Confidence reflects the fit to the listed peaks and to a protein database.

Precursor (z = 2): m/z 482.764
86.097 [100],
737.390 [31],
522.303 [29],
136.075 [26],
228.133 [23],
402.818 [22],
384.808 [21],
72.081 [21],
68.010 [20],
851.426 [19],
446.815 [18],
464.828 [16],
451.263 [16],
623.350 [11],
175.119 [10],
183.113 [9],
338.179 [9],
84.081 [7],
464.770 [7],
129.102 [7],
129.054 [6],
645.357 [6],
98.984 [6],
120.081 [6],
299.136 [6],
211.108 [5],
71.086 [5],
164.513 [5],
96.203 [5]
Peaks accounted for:
imm. L/I 86.097
y6 737.390
y4 522.303
imm. Y 136.075
b2 228.133
y7 851.426
y3 451.263
y5 623.350
y1 175.119
y2 338.179
b2-NH3 211.108
Ranked matches:
- LNNTAIYR - 99%
Monoisotopic mass: 963.5138 Da
Intensity explained: 59%
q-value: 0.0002
From protein: Chitin synthase 2 (CHS2, P14180)
Protein positions: 446-453
Precursor neutral mass: 963.513 Da
Residues whose order the peaks leave open: none

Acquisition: The sample was prepared from Saccharomyces cerevisiae. Sample conditions: strain: BY4741; material: cells; genotype: MAK3-protein A tagged; treatment: bait Mak3p (NatC); extract: IgG affinity purification of translating ribosomes (sel-TRAP). enzyme=trypsin. The measurements used Q Exactive as the mass spectrometer and HCD for fragmentation.